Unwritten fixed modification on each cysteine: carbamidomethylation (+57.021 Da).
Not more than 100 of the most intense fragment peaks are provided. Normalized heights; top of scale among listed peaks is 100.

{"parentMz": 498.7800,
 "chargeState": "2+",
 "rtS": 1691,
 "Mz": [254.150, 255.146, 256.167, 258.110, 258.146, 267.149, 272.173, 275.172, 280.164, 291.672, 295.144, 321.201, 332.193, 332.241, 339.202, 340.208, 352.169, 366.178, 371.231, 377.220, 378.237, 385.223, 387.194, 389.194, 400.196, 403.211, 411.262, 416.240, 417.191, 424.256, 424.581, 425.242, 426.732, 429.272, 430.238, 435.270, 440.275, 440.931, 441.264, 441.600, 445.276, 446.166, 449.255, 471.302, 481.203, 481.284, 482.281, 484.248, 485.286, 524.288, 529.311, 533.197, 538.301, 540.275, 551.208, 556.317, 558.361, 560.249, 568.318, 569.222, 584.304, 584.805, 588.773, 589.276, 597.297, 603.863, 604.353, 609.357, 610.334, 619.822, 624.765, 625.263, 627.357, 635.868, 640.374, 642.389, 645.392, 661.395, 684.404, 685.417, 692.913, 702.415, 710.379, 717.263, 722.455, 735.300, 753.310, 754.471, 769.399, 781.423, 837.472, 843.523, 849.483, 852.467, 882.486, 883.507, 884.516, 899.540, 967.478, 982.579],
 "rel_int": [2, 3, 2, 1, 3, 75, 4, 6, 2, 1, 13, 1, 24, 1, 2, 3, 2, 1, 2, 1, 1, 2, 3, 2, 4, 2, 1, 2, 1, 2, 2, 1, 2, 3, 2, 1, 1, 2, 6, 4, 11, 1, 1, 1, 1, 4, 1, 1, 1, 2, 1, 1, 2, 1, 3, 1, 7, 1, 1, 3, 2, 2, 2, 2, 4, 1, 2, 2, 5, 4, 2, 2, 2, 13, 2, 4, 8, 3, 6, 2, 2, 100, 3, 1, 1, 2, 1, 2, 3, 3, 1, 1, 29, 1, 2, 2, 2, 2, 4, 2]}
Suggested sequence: FFGSLLGAGK (99%)
PTMs: none
Molecular formula: C48H73N11O12
Monoisotopic mass: 995.5440 Da
Precursor error: +1.4 ppm
Cleavages seen: 7 of 9
From protein: TIGR00266 family protein (MXAN_0412, Q1DF90)
Location: 59-68
Protein's organism: Myxococcus xanthus
Neutral mass: 995.545 Da
Cleavage: one end was not made by the enzyme
Residues whose order the peaks leave open: A8-K10
Annotated peaks:
m/z 258.146: y3-NH3
m/z 267.149: a2
m/z 275.172: y3
m/z 295.144: b2
m/z 332.193: y4
m/z 352.169: b3
m/z 371.231: internal-GSLL
m/z 416.240: y9-H2O++
m/z 425.242: y9++
m/z 445.276: y5
m/z 558.361: y6
m/z 645.392: y7
m/z 684.404: y8-H2O
m/z 702.415: y8
m/z 849.483: y9

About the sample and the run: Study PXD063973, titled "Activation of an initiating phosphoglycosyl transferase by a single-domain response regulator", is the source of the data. Sample organism: Myxococcus xanthus DK 1622. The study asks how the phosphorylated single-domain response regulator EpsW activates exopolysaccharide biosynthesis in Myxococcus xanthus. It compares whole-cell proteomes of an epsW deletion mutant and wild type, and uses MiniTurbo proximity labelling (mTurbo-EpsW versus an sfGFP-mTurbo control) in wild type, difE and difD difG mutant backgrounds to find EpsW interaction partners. Sample details: strain: DK1622 background; material: cells. Proteolysis was carried out with trypsin. Which instrument and fragmentation? Orbitrap Exploris 480 and HCD.